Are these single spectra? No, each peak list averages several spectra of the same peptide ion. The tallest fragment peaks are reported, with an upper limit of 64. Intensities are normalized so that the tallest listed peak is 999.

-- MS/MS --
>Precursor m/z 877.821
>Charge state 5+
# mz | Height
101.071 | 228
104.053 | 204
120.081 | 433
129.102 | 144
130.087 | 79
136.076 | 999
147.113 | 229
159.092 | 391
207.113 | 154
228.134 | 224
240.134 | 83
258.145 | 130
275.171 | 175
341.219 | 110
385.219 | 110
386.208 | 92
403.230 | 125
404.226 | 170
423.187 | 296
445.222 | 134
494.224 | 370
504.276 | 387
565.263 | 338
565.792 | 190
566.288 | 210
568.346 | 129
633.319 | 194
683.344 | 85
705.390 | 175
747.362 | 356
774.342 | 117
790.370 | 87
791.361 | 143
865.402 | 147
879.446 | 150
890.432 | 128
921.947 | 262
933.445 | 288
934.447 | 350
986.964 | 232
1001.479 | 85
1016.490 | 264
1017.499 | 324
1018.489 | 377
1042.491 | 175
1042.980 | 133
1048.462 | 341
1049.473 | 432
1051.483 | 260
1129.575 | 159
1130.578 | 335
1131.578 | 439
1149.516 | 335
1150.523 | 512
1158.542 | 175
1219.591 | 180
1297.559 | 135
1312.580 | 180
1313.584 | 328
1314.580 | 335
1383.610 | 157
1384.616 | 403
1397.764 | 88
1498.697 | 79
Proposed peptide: Q(pyro)VDPAALTVHYVTALGTDSFSQQMLDAWHGENVDTSLTQR
Est. probability: 60%
Ions assigned: {"y(3)": 404.226, "y(6)": 705.390, "y(11)": 1219.591, "y(17)^2": 986.964, "y(20)^2": 1158.542, "b(4)": 423.187, "b(5)": 494.224, "b(6)": 565.263, "int PAA": 240.134, "imm. Q": 101.071, "imm. M": 104.053, "imm. F": 120.081, "imm. Y": 136.076, "imm. W": 159.092}

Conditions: Material from Escherichia coli was analysed. MS/MS fragmentation: HCD.